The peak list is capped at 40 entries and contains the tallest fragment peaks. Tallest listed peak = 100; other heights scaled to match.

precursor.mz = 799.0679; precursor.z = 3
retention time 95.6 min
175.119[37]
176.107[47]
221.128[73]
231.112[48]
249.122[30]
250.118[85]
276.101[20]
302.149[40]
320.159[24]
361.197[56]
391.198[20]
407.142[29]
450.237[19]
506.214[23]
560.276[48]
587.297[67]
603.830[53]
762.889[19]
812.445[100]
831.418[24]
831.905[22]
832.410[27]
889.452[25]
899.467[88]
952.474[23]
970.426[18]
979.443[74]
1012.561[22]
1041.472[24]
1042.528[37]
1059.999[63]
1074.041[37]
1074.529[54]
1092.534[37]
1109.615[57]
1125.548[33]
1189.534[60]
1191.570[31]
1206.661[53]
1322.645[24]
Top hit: FTAATLEHGM[Oxidation]NPPISPKPEWR [confident]
Modifications: oxidation on M10
Mass error: +1.2 ppm
Share of listed intensity explained: 60%
Matched peaks:
175.119[37] y1
176.107[47] n/a
221.128[73] a2
231.112[48] b2-H2O
249.122[30] b2
250.118[85] n/a
276.101[20] n/a
302.149[40] b3-H2O
320.159[24] b3
361.197[56] y2
391.198[20] b4
407.142[29] n/a
450.237[19] y7 2+
506.214[23] n/a
560.276[48] n/a
587.297[67] y4
603.830[53] y10 2+
762.889[19] y13 2+
812.445[100] y6
831.418[24] y14 2+
831.905[22] b16-H2O 2+
832.410[27] b16-H2O 2+ isotope
889.452[25] n/a
899.467[88] y7
952.474[23] y16 2+
970.426[18] n/a
979.443[74] n/a
1012.561[22] y8
1041.472[24] n/a
1042.528[37] n/a
1059.999[63] n/a
1074.041[37] y19 2+
1074.529[54] n/a
1092.534[37] n/a
1109.615[57] y9
1125.548[33] n/a
1189.534[60] b11
1191.570[31] n/a
1206.661[53] y10
1322.645[24] n/a

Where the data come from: Sample source (organism): Arabidopsis thaliana. Recorded for this sample: material: seedlings; time: 8 days growth, 6 h biotin labelling; medium: liquid medium; extract: streptavidin-purified biotinylated proteins, on-bead trypsin digest. Proteolysis was carried out with trypsin. Mass spectrometer: Q Exactive Plus.